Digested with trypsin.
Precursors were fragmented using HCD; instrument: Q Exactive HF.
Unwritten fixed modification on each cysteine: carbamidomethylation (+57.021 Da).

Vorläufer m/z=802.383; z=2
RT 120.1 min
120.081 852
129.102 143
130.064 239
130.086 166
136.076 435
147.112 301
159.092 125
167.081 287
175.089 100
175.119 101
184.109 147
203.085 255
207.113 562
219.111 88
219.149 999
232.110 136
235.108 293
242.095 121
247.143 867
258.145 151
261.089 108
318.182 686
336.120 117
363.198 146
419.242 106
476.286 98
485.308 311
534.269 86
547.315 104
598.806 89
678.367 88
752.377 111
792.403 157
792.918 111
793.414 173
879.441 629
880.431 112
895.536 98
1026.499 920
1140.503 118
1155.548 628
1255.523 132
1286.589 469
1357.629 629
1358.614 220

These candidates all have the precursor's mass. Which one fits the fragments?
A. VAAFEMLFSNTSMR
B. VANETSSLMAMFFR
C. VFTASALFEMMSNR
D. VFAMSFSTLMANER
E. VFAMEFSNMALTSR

E, that is, VFAMEFSNMALTSR.

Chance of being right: 99%
Fragment matches:
120.081 → F immonium
175.089 → internal AM-CO
175.119 → y1
203.085 → internal AM
207.113 → internal FS-CO
219.111 → internal FA
219.149 → a2
235.108 → internal FS
247.143 → b2
261.089 → internal ME
318.182 → b3
363.198 → y3
476.286 → y4
547.315 → y5
678.367 → y6
792.403 → y7
879.441 → y8
1026.499 → y9
1155.548 → y10
1286.589 → y11
1357.629 → y12